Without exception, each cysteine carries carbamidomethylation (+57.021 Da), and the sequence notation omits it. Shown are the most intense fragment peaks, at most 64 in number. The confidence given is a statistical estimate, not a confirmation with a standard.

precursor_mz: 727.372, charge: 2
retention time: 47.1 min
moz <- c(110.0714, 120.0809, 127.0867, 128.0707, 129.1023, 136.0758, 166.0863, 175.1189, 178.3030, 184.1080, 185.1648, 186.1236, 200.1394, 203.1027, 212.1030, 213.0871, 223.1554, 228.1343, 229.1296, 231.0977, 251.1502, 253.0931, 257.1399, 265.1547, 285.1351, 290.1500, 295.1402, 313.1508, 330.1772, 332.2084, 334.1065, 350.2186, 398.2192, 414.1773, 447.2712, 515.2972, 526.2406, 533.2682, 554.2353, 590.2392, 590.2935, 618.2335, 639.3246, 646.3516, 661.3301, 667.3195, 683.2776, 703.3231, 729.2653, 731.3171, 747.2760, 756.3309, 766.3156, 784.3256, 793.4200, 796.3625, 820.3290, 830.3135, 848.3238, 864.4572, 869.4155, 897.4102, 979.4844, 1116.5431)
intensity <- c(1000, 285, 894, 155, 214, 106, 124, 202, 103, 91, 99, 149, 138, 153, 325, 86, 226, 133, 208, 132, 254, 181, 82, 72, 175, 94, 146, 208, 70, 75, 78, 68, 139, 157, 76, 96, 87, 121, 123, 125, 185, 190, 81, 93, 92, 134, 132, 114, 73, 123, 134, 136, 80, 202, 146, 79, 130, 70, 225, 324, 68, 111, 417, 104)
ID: [Gln->pyro-Glu]-QLIHDAFISAAER, almost certain, 99%
Modifications: cyclisation to pyroglutamate on the N-terminus
Elemental formula: C65H100N18O20
Explained intensity: 28%
Backbone bonds with an ion: 7 of 12
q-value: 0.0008
Source protein: Proteasome subunit beta (O3P69_014914, A0AAW0TZX2)
Peaks accounted for: 175.12 is y1, 533.27 is y5, 646.35 is y6, 793.42 is y7, 864.46 is y8, 979.48 is y9, 1116.54 is y10, 590.29 is b5, 661.33 is b6, 110.07 is immonium H, 120.08 is immonium F

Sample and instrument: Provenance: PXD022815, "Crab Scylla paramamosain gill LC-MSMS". Source organism: Scylla paramamosain. Digestion was done with trypsin. The fragmentation method was HCD, and the measurements were made on Orbitrap Fusion Lumos.